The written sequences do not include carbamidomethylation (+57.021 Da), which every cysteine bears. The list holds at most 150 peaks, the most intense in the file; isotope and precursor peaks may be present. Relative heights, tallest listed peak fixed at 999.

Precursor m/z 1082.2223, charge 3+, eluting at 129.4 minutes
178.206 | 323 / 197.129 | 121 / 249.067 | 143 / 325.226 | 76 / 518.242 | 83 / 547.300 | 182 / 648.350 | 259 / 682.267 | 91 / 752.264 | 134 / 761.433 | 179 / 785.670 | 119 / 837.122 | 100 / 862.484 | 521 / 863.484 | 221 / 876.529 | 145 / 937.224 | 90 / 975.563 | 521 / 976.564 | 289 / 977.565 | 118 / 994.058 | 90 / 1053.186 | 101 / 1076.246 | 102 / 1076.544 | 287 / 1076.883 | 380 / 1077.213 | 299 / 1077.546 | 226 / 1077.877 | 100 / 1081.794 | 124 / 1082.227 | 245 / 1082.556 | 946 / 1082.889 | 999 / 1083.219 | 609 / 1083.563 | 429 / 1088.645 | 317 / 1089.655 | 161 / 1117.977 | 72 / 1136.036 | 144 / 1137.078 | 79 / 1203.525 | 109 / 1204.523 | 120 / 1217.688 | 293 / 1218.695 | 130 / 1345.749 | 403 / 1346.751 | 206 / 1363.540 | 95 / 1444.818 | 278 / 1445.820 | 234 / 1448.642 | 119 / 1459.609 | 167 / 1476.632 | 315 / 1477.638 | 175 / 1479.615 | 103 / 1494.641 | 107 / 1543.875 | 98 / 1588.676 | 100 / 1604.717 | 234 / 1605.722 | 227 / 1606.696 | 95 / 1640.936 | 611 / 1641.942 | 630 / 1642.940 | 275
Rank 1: QGDVECQRTECIKPVVQEILTITPFQR
P(correct): 0.99
Close rivals: none found
Modified residues: only the fixed ones
Chemical formula: C139H230N40O45S2
Calculated mass: 3243.6380 Da
Precursor error: +2.2 ppm
Share of listed intensity explained: 62%
Cleavages seen: 14 of 26
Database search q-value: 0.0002
Measured neutral mass: 3243.645 Da
Labelled peaks:
internal PV	197.129
internal KPV	325.226
y4	547.300
y5	648.350
b11++	682.267
y6	761.433
y7	862.484
y7 isotope	863.484
y8	975.563
y8 isotope	976.564
y8 2nd isotope	977.565
p-NH3+++	1076.544
p-NH3+++ isotope	1076.883
p-NH3+++ 2nd isotope	1077.213
p-NH3+++ 3rd isotope	1077.546
p+++	1082.227
y9	1088.645
y9 isotope	1089.655
b10	1203.525
b10 isotope	1204.523
y10	1217.688
y10 isotope	1218.695
y11	1345.749
y11 isotope	1346.751
b11	1363.540
y12	1444.818
y12 isotope	1445.820
b12-NH3	1459.609
b12	1476.632
b12 isotope	1477.638
y13	1543.875
b13	1604.717
b13 isotope	1605.722
y14	1640.936
y14 isotope	1641.942
y14 2nd isotope	1642.940

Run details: Sampled organism(s): Macaca mulatta. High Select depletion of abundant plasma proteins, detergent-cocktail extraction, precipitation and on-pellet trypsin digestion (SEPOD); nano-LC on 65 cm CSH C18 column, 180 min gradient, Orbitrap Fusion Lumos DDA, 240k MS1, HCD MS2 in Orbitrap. Sample details: material: depleted plasma; health: cortical injury of primary motor cortex; time: 14 days after injury (before second infusion). Digestion protease: trypsin. The mass spectrometer used was Orbitrap Fusion Lumos, with HCD as the fragmentation method.